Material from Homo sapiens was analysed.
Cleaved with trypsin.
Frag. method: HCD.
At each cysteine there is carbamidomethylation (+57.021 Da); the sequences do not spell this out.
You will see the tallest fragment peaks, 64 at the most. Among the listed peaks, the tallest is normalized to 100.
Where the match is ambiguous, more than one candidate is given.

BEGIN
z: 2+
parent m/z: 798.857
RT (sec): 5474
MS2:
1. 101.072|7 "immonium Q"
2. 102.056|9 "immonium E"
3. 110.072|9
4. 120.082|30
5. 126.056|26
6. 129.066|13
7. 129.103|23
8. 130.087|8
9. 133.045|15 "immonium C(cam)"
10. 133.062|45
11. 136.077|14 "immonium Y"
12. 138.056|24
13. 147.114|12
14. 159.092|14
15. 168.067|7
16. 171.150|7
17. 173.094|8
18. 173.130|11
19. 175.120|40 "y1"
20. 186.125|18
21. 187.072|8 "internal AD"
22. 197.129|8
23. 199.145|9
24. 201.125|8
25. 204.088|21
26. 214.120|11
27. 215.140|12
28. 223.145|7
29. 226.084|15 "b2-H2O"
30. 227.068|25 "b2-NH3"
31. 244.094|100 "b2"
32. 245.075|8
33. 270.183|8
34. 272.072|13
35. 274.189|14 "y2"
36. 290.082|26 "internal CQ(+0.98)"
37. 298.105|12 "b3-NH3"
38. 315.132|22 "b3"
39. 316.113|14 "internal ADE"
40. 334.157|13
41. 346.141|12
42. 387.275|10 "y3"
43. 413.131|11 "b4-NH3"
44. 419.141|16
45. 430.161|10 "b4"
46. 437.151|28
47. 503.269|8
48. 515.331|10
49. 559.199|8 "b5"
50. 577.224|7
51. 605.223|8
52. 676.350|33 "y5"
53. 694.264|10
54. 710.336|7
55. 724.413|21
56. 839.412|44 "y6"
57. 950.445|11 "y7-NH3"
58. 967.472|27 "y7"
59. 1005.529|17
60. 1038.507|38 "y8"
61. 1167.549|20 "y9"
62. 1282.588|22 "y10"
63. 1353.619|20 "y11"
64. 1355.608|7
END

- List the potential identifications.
  DQADEAQYCQ(+0.98)LVR - 0.99

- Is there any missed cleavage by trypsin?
  The peptide contains none.

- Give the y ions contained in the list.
  y1, y2, y3, y5, y6, y7, y8, y9, y10 and y11.